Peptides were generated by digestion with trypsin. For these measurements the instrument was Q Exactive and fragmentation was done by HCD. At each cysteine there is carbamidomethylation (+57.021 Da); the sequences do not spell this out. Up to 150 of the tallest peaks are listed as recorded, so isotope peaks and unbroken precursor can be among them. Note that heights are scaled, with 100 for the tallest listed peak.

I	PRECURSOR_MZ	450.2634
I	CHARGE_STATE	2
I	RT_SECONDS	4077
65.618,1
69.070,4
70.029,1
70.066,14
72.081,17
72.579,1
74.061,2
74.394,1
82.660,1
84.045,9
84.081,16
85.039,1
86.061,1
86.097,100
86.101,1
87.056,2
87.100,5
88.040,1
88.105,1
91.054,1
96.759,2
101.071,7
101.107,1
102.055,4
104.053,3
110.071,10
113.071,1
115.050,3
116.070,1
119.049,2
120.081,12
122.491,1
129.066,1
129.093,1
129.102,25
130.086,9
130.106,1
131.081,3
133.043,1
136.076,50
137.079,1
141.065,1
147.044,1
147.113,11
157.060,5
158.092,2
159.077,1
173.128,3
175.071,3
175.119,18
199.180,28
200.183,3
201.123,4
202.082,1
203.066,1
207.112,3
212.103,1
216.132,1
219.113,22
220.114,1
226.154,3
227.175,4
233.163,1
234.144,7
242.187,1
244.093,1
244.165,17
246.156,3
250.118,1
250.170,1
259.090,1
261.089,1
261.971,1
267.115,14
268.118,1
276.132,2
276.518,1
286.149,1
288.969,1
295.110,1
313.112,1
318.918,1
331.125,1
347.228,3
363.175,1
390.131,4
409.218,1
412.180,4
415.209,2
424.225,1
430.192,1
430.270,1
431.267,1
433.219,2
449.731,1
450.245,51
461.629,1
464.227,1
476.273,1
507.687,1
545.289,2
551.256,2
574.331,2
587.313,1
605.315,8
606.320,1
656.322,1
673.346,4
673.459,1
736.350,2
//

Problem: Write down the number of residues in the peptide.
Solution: The peptide is 8 residues long.

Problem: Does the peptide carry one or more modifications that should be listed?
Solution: No, nothing to report.

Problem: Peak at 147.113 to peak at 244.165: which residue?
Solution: Peak-to-peak difference 97.052; matches proline (P), residue mass 97.053.

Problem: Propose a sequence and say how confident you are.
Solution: IIQDSVPK
Confidence in the match: 98%

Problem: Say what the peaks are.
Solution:
ion	m/z
y(1) +K	147.113
y(2) +P	244.165
y(4) +SV	430.270
y(5) +D	545.289
y(6) +Q	673.346
b(2) +II	227.175
y(1)-H2O	129.102
y(1)-NH3	130.086
y(2)-H2O	226.154
y(6)-NH3	656.322
a(2)	199.180
internal DS-CO	175.071
internal DS	203.066
internal QD	244.093
internal QDS-H2O	313.112
internal QDS	331.125
internal QDSV	430.192
immonium P	70.066
immonium V	72.081
immonium Q-NH3	84.045
immonium K-NH3	84.081
immonium L/I	86.097
immonium D	88.040
immonium Q	101.071
immonium K	101.107
immonium L/I isotope	87.100
y(1)-H2O isotope	130.106
a(2) isotope	200.183

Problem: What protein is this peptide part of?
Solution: dynamin GTPase (TRIADDRAFT_53484, B3RPC4, Trichoplax adhaerens), residues 669 to 676.

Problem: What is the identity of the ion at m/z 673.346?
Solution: The peak at m/z 673.346 comes from y(6), that is, the last 6 residues (QDSVPK), charge 1+.